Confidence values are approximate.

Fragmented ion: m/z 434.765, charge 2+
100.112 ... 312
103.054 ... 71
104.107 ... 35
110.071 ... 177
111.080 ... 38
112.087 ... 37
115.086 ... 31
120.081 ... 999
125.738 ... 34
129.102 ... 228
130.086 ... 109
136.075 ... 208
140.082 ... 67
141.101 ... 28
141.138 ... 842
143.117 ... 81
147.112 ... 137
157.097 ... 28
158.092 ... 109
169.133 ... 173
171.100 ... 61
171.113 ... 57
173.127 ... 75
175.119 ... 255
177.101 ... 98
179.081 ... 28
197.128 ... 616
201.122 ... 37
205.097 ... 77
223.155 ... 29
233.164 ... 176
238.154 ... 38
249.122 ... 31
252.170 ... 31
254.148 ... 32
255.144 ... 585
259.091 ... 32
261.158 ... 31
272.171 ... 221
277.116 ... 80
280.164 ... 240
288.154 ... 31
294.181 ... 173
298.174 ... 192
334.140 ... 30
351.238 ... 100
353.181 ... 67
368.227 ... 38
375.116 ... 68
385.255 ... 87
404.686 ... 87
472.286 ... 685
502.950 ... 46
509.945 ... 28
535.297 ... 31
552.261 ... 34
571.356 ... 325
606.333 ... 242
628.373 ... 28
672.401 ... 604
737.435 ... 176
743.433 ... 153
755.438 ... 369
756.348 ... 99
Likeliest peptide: LSPVISPR
Match probability: 90%
Other candidates: LSPVSIPR (10%)
Calculated mass: 867.5178 Da
Share of listed intensity explained: 32%
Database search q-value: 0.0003
Precursor neutral mass: 867.515 Da
Residues the ladder does not order: I5-S6
Peak identities (first sequence):
y1 175.12
y2 272.17
y4 472.29
y5 571.36
y7 755.44
b2 201.12
b3 298.17
y1-17 158.09
y2-17 255.14
y7-18 737.44
b3-18 280.16
a2 173.13
imm R-17 112.09

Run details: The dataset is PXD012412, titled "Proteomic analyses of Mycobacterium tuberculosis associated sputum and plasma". The study covers Mycobacterium tuberculosis and Homo sapiens. The digest was prepared with trypsin. Instrument: Q Exactive, HCD.